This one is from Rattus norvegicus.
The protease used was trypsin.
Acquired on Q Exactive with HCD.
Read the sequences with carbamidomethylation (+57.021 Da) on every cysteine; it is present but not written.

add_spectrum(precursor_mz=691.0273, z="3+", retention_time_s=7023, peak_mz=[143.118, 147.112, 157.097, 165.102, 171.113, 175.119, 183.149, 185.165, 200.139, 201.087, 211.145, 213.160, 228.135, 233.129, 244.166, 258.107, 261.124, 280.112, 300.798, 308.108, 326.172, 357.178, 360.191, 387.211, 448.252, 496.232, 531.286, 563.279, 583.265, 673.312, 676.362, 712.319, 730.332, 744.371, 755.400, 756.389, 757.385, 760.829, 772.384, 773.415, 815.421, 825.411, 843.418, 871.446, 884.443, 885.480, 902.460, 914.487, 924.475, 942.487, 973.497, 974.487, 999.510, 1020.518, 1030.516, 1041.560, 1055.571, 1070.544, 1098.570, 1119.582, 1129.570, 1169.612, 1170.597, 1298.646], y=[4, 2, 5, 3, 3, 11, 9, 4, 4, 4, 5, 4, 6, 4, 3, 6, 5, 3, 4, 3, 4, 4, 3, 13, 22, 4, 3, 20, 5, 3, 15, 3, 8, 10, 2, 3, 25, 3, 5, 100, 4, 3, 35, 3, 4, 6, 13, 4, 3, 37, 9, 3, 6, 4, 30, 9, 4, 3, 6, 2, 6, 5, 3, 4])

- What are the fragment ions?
  175.119 y1 +R | 448.252 y4 +SSV | 563.279 y5 +D | 676.362 y6 +L | 773.415 y7 +P | 387.211 y7²⁺ | 902.460 y8 +E | 973.497 y9 +A | 1030.516 y10 +G | 171.113 b2 +AV | 228.135 b3 +G | 496.232 b5 +MH | 583.265 b6 +S | 730.332 b7 +F | 843.418 b8 +L | 942.487 b9 +V | 1041.560 b10 +V | 1098.570 b11 +G | 1169.612 b12 +A | 1298.646 b13 +E | 755.400 y7-H2O | 756.389 y7-NH3 | 884.443 y8-H2O | 712.319 b7-H2O | 825.411 b8-H2O | 924.475 b9-H2O | 143.118 a2 | 200.139 a3 | 815.421 a8 | 914.487 a9 | 157.097 int VG | 183.149 int PL-CO | 185.165 int LV-CO | 201.087 int AE | 211.145 int PL | 213.160 int LV | 258.107 int GAE | 326.172 int PLD | 357.178 int VGAE

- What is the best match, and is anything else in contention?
  AVGMHSFLVVGAEPLDSSVR
Match confidence: confident

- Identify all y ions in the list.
  y1, y4, y5, y6, y7, y8, y9 and y10.

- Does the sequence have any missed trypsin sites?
  No.

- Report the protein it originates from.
  Haloacid dehalogenase-like hydrolase domain-containing protein 3 (Hdhd3, A6J7V3), residues 203 to 222.